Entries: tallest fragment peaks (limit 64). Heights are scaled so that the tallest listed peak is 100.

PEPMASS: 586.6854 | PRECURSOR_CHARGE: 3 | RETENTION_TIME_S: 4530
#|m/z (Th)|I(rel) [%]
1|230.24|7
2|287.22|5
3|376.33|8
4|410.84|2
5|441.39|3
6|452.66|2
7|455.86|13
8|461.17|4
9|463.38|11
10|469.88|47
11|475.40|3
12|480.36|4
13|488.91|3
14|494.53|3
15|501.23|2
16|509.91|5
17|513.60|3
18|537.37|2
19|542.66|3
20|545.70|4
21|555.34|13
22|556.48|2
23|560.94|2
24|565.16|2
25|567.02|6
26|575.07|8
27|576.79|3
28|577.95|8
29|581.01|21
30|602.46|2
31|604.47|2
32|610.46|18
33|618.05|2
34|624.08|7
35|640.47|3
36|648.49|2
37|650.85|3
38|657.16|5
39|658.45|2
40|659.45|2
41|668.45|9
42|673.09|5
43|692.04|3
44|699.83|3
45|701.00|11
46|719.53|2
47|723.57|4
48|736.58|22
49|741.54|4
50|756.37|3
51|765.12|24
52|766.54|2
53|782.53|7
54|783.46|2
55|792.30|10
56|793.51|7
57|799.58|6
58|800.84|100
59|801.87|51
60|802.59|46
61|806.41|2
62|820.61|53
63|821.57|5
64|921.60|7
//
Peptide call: (tmt)-GPGNLNRPIFSK(tmt)
Reliability: confident
Mods: a TMT 6/10/11-plex tag on the N-terminus and a TMT 6/10/11-plex tag on K12
Chemical formula: C74[13C]8H134N20[15N]2O20
Matched intensity: 47%
Backbone bonds with an ion: 10 of 11
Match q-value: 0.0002
Source protein: Midasin (MDN1, Q9NU22)
Protein positions: 3057-3068
Residues whose order the peaks leave open: P2-G3
Labelled peaks:
b1 287.22
y1 376.33
b3 441.39
y2 463.38
b7(2+) 469.88
y6(2+) 488.91
b4 555.34
b4 M+1 556.48
b9(2+) 575.07
prec-H2O(3+) 581.01
y3 610.46
b10(2+) 648.49
y9(2+) 659.45
b5 668.45
b11(2+) 692.04
y4 723.57
y11(2+) 736.58
b6 782.53
b6 M+1 783.46
y5-H2O 802.59
y5 820.61
y5 M+1 821.57
b7-NH3 921.60

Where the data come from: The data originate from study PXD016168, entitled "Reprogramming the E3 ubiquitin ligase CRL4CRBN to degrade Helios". Organism(s): Homo sapiens. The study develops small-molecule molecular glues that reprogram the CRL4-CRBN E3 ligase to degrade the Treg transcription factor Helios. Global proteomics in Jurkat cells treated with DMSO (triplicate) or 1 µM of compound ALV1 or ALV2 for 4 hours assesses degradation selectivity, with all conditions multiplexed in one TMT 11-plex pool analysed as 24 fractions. Sample conditions: run type: fraction series; strain: Jurkat; material: cells; health: T-cell acute lymphoblastic leukemia cell line; time: 4 hours; tmt channels: vehicle (DMSO) x3, ALV1 1 µM, ALV2 1 µM; fraction: 18. The proteins had been digested by trypsin. Note that the data were acquired on Orbitrap Fusion Lumos with CID fragmentation. Fragments were measured at unit resolution, so match them within 0.5 m/z.